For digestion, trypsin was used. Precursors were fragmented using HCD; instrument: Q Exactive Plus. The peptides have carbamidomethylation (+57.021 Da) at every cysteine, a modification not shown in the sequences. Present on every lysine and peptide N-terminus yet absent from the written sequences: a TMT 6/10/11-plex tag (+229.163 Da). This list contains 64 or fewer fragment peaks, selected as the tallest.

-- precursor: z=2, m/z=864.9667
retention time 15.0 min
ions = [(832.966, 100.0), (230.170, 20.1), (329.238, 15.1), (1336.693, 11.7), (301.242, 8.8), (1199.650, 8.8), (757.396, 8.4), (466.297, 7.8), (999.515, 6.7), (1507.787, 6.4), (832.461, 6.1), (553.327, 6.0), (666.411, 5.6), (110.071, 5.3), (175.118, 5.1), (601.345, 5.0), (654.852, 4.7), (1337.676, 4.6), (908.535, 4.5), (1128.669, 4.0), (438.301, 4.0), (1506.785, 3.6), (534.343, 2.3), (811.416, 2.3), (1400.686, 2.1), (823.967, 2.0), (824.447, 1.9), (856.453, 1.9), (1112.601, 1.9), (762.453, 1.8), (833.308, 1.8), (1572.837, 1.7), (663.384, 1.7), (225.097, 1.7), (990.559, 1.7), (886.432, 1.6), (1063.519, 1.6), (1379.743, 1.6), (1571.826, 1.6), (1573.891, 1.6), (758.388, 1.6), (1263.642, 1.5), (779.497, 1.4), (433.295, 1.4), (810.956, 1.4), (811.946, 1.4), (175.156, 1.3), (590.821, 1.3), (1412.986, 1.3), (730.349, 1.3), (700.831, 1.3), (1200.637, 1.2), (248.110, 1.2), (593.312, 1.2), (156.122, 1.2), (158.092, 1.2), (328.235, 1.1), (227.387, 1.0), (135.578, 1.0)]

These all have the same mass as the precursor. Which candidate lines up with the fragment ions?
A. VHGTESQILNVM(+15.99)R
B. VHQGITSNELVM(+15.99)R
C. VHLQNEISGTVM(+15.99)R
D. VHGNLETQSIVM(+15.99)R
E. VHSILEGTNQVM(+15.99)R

Best fit: E

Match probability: 0.99
Peaks accounted for: 110.07 H immonium, 158.09 y1-NH3, 175.12 y1, 230.17 tag ion, 301.24 a1, 329.24 b1, 438.30 a2, 466.30 b2, 553.33 b3, 590.82 b9^2, 654.85 b10^2, 666.41 b4, 757.40 y7-CH4SO, 779.50 b5, 832.97 p-CH4SO^2, 856.45 p-NH3^2, 886.43 y8-CH4SO, 908.54 b6, 999.52 y9-CH4SO, 1063.52 y9, 1112.60 y10-CH4SO, 1263.64 y11, 1336.69 y12-CH4SO, 1400.69 y12
Likely co-fragmented peptide: YEAAPEAHHDHLIDVETGK, 3+, precursor 864.11. Ions: 433.30 y2, 534.34 y3, 593.31 b3, 663.38 y4, 762.45 y5, 990.56 y7